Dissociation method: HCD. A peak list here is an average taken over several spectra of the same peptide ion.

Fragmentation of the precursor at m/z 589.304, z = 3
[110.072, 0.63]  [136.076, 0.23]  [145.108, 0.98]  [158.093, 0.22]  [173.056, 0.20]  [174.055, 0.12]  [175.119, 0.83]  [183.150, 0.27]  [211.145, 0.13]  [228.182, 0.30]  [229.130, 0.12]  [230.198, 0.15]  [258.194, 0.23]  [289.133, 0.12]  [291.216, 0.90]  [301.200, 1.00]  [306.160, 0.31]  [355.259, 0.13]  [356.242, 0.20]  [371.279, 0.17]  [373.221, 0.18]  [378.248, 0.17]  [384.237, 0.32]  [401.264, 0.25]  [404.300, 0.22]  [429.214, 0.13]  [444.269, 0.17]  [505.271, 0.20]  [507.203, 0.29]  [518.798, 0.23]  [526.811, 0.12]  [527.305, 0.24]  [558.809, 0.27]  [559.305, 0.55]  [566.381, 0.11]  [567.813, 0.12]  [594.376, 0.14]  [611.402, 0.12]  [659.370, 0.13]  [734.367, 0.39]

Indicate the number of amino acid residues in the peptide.
A total of 11 residues.

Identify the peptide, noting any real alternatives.
- (+144.10)-LLC(+57.02)QLHYENC(+57.02)K(+144.10) | 99%

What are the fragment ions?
{"H immonium": 110.072, "Y immonium": 136.076, "intact tag": 145.108, "a1": 230.198, "b1": 258.194, "y1": 291.216, "b2": 371.279, "b4": 659.370}

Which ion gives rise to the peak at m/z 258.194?
The ion at m/z 258.194 is b1, corresponding to the first residue (L), charge 1+.

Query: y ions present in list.
y1.